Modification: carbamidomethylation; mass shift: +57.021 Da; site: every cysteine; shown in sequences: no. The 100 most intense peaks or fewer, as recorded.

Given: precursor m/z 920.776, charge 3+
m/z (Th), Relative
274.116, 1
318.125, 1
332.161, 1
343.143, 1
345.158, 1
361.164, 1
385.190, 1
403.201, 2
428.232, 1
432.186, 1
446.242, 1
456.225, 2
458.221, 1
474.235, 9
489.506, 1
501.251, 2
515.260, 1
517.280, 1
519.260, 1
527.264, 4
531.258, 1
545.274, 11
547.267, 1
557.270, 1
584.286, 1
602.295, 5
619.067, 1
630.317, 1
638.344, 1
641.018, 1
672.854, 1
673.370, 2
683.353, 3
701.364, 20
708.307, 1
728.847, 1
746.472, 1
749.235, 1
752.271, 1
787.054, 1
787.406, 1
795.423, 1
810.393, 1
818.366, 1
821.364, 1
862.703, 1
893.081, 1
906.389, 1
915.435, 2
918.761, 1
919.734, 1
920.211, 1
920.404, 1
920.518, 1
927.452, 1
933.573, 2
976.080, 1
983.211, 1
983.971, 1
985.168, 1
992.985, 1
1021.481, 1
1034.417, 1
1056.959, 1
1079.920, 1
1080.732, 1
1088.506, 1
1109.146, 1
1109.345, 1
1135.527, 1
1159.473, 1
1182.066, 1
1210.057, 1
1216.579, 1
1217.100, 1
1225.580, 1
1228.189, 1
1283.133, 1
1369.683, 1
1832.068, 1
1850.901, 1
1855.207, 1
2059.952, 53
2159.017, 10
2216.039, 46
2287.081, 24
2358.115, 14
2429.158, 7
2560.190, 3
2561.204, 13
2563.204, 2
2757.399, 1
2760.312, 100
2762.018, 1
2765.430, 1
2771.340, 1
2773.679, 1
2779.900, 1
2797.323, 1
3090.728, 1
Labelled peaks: 2760.31 = precursor; 2059.95 = y17; 2216.04 = y19; 2287.08 = y20; 701.36 = b8; 2358.12 = y21; 545.27 = b6; 2159.02 = y18; 474.24 = b5; 2429.16 = y22; 602.30 = b7; 527.26 = b6-H2O; 2560.19 = y23; 683.35 = b8-H2O; 403.20 = b4; 456.23 = b5-H2O; 673.37 = a8; 332.16 = b3; 584.29 = b7-H2O; 446.24 = a5; 1021.48 = y17-H2O²⁺; 517.28 = a6; 810.39 = y22³⁺; 1135.53 = y20-NH3²⁺; 818.37 = y13²⁺; 385.19 = b4-H2O; 345.16 = internal MAAA
Call: SIMAAAGVPVVEGYHGK[Lactyl]DQSDQCLR
ID confidence: 0.30
Alternatives: nothing close

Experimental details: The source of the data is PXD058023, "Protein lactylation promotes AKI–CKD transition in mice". Source species: Mus musculus. Conditions of this sample: material: kidney. The digestion used trypsin. The data come from timsTOF Pro. Charge deconvolution was applied to those fragments whose charge was readable.